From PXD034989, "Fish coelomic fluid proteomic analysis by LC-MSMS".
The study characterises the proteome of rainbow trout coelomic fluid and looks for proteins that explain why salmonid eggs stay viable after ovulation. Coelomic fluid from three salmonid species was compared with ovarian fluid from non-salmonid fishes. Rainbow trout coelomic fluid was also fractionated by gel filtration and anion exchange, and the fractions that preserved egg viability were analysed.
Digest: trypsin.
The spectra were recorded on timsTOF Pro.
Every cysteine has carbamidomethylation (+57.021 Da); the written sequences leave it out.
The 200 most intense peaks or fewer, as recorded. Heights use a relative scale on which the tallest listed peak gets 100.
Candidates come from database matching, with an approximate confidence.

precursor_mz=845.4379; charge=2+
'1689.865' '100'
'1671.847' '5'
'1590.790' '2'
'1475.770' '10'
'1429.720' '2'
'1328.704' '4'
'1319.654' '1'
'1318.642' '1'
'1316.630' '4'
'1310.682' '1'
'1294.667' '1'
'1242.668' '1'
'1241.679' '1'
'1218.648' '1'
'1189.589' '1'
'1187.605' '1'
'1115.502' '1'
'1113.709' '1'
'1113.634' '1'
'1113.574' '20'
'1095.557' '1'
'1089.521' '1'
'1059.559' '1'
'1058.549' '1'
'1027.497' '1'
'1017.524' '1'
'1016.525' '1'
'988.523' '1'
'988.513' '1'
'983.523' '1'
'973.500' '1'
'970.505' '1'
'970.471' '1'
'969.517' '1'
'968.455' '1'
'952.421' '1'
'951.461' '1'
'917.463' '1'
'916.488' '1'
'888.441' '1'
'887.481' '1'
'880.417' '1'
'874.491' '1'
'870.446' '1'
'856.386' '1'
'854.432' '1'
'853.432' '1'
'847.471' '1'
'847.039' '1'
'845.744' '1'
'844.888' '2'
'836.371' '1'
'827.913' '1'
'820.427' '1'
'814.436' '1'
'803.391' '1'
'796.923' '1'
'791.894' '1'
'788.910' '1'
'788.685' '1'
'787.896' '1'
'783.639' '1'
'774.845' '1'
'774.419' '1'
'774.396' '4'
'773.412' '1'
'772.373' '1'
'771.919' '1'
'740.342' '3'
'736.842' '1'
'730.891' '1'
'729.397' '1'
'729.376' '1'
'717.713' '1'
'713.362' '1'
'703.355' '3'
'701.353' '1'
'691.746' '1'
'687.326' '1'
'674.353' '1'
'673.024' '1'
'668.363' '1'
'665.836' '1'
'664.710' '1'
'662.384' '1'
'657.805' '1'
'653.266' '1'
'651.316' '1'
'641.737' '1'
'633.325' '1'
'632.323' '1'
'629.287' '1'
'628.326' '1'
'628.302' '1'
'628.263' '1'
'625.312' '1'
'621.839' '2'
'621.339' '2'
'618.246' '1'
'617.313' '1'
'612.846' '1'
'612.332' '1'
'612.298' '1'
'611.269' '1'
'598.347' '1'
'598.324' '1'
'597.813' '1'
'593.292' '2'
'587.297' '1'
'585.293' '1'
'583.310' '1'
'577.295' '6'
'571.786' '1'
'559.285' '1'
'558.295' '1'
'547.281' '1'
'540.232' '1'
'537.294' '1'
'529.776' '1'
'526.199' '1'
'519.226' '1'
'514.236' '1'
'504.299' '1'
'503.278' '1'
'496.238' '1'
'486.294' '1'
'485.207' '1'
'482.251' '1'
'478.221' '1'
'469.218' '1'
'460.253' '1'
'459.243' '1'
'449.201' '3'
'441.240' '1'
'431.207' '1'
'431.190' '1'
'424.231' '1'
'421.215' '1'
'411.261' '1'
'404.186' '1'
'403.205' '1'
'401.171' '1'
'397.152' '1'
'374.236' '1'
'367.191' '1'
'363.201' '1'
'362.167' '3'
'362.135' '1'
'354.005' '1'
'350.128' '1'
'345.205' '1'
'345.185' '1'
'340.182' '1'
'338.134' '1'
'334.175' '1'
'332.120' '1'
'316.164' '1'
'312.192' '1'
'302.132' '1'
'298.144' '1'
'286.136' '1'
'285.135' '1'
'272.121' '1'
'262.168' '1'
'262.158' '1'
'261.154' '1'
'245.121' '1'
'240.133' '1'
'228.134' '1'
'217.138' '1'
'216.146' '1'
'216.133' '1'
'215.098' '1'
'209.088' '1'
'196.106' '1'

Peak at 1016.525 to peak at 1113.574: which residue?
They sit 97.049 apart, and that matches proline (P) (residue mass 97.053).

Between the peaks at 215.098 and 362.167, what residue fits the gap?
The gap is 147.069, which matches phenylalanine (F), residue mass 147.068.

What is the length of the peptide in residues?
The peptide has 15 residues.

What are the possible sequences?
1) VDFSKPEIAAEEINK, 99%

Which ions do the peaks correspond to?
261.15 y2
374.24 y3
503.28 y4
632.32 y5
703.36 y6
774.40 y7
887.48 y8
1016.53 y9
1113.57 y10
1241.68 y11
621.34 y11^2
1328.70 y12
1475.77 y13
1590.79 y14
215.10 b2
362.17 b3
449.20 b4
577.30 b5
674.35 b6
803.39 b7
1058.55 b10
529.78 b10^2
1187.61 b11
1316.63 b12
1429.72 b13
772.37 b14^2
870.45 y8-NH3
1095.56 y10-H2O
612.33 y11-H2O^2
1310.68 y12-H2O
729.38 y13-H2O^2
431.19 b4-H2O
559.29 b5-H2O
970.47 b9-NH3
585.29 b11-H2O^2
334.18 a3
1689.87 prec
272.12 internal AAE
363.20 internal FSK
460.25 internal FSKP
621.84 y11^2 M+1
633.33 y5 M+1
1017.52 y9 M+1
1059.56 b10 M+1

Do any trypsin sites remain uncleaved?
No.

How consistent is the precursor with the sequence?
The calculated m/z comes out at 845.4383, for an error of -0.5 ppm.

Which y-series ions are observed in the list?
y2, y3, y4, y5, y6, y7, y8, y9, y10, y11, y12, y13 and y14.